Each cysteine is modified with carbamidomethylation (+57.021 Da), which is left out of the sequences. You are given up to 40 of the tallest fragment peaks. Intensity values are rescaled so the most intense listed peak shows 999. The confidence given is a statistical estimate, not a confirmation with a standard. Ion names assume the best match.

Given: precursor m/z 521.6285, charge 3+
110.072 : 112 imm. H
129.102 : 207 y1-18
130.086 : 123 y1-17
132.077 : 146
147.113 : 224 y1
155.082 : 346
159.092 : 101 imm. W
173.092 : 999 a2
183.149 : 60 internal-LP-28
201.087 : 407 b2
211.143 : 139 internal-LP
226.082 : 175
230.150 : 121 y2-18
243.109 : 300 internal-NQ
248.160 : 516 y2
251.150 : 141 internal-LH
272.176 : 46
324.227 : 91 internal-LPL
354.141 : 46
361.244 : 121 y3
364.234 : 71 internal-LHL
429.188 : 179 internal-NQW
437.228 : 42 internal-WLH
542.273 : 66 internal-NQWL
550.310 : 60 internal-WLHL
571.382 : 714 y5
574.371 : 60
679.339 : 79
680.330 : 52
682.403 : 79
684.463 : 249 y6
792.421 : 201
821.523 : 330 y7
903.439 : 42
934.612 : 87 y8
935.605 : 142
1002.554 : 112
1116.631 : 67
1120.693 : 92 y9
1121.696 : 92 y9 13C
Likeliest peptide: AENQWLHLPLITK, probability 99%
Mods: none; Formula: C73H115N19O19; Matched intensity: 78%; Observed mass: 1561.864 Da; Cleavage: one end was not made by the enzyme

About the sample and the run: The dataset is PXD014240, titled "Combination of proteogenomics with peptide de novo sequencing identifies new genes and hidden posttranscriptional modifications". Sample from Sordaria macrospora. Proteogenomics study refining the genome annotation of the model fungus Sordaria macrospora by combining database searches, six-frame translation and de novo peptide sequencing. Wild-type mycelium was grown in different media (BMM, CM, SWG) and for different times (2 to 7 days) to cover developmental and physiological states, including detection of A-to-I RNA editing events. Recorded for this sample: strain: R19027 (wild type); genotype: wild type; genome: PRJNA391581; material: mycelium; time: 7 days; medium: BMM liquid medium; method: trypsin digestion, pH 8. Protease for the digest: trypsin.